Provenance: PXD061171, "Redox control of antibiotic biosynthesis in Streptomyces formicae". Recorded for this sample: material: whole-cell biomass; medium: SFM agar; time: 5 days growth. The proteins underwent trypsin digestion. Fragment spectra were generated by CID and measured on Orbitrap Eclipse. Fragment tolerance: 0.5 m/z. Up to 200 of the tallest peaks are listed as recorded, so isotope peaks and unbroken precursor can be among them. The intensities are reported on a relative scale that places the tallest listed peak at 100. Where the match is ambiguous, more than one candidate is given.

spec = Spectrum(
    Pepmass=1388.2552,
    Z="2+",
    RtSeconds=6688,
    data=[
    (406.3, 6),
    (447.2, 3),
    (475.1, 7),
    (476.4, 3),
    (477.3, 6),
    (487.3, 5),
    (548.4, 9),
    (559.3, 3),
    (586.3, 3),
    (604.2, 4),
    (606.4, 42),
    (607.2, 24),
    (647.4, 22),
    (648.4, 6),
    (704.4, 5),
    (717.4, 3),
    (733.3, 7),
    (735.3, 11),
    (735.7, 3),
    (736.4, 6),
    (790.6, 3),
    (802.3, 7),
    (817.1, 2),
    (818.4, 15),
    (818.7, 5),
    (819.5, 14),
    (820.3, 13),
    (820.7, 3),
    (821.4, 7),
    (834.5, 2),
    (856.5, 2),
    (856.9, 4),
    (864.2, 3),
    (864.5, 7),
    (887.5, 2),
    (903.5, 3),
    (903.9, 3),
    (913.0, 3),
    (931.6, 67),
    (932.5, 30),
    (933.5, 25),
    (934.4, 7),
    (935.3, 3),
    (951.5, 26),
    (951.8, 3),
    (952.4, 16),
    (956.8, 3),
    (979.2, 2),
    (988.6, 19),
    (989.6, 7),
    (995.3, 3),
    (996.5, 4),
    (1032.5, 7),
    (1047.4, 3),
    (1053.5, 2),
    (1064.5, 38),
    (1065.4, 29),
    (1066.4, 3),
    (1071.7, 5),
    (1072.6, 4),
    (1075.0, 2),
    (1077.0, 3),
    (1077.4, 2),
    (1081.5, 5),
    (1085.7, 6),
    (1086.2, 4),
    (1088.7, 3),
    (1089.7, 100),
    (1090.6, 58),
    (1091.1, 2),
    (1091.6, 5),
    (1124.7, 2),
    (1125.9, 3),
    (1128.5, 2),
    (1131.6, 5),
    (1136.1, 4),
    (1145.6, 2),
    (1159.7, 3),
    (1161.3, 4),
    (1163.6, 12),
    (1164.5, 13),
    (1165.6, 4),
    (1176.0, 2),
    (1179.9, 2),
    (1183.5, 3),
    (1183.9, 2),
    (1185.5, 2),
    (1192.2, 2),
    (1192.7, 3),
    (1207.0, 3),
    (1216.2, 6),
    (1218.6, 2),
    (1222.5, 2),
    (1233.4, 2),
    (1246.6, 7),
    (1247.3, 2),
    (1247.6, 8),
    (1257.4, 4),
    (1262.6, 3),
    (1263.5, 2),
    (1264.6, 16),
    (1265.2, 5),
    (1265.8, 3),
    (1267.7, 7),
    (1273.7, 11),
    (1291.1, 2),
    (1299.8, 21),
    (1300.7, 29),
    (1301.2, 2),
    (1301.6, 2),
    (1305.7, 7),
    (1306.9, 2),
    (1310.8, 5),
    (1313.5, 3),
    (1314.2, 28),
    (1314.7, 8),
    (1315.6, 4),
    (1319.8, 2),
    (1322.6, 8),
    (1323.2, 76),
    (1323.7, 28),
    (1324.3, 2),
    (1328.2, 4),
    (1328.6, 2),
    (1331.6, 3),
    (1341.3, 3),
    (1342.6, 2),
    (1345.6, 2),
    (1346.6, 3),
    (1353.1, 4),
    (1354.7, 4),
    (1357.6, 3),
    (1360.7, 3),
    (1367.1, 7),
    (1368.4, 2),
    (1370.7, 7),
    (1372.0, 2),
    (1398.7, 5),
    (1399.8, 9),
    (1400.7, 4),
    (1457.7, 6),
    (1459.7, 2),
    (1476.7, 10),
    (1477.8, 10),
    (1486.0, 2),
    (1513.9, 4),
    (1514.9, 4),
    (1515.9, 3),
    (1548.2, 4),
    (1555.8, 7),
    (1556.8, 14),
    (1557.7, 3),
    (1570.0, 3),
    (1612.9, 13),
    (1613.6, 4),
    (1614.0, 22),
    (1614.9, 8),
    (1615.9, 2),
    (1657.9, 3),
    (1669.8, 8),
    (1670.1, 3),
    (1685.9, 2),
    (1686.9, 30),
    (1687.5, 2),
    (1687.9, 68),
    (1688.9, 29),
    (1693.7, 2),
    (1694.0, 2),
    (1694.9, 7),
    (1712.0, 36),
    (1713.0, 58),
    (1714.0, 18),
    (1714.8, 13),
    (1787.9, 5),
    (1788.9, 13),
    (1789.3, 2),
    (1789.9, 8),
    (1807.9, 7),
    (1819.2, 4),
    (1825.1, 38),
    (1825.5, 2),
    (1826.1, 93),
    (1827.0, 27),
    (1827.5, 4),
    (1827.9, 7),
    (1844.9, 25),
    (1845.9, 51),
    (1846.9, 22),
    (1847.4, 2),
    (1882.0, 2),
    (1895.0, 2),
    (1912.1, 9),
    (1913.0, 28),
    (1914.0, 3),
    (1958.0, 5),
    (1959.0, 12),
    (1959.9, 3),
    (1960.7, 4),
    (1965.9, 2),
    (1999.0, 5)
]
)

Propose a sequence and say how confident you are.
#1 [TMTpro]-TAAVGNIGTPIVDVVLSEEPYDVL - secure

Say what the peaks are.
m/z 606.4: y5
m/z 735.3: y6
m/z 864.5: y7
m/z 951.5: y8
m/z 1064.5: y9
m/z 1163.6: y10
m/z 1476.7: y13
m/z 1686.9: y15
m/z 1787.9: y16
m/z 1844.9: y17
m/z 1958.0: y18
m/z 406.3: b1
m/z 477.3: b2
m/z 548.4: b3
m/z 647.4: b4
m/z 704.4: b5
m/z 818.4: b6
m/z 931.6: b7
m/z 988.6: b8
m/z 1089.7: b9
m/z 1299.8: b11
m/z 1513.9: b13
m/z 1612.9: b14
m/z 1712.0: b15
m/z 1825.1: b16
m/z 1912.1: b17
m/z 717.4: y6-H2O
m/z 1145.6: y10-H2O
m/z 1071.7: b9-H2O
m/z 1694.0: b15-H2O
m/z 790.6: a6
m/z 648.4: b4 13C
m/z 932.5: b7 13C
m/z 989.6: b8 13C
m/z 1065.4: y9 13C
m/z 1090.6: b9 13C
m/z 1477.8: y13 13C
m/z 1514.9: b13 13C

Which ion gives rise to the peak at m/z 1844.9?
m/z 1844.9 is labelled y17, which refers to the last 17 residues (GTPIVDVVLSEEPYDVL), charge 1+.